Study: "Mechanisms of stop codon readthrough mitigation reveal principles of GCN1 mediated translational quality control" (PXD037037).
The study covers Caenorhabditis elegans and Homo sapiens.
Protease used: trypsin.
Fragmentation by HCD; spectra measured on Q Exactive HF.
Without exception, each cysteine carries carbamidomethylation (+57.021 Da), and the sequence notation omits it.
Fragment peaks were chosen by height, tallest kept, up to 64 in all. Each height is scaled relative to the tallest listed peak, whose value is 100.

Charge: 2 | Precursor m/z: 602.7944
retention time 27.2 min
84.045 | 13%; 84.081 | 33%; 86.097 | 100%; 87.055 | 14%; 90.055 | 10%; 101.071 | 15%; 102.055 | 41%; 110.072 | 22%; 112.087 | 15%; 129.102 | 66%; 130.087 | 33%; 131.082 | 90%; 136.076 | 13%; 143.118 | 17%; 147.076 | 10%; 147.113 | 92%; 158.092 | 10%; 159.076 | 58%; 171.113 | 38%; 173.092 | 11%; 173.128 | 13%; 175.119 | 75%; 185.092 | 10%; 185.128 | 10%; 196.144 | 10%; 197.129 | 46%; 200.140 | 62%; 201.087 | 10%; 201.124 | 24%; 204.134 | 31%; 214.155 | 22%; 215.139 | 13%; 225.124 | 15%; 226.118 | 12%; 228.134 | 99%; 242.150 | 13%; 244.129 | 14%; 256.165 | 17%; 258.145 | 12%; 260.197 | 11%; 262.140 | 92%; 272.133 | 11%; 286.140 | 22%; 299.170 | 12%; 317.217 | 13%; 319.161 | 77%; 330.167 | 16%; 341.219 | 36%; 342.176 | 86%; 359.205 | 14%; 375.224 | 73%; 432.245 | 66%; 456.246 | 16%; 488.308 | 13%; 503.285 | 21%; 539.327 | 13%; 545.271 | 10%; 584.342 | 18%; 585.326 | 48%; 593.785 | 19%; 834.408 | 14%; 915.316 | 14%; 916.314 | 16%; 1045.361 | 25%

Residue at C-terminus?
Lysine (K)

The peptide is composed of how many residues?
11 residues.

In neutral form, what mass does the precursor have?
The calculation (m/z − 1.00728) × 2 returns 1203.574 Da.

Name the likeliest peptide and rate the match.
QLESDNSNLGK - very strong

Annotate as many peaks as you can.
84.045 = imm. E-H2O, 84.081 = imm. K-NH3, 86.097 = imm. L/I, 87.055 = imm. N, 101.071 = a1, 102.055 = imm. E, 129.102 = y1-H2O, 130.087 = y1-NH3, 147.113 = y1, 204.134 = y2, 214.155 = a2, 225.124 = b2-NH3, 242.150 = b2, 317.217 = y3, 593.785 = p-H2O++

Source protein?
Transducer of Cdc42-dependent actin assembly protein 1 homolog (toca-1, Q19253, Caenorhabditis elegans), residues 118 to 128.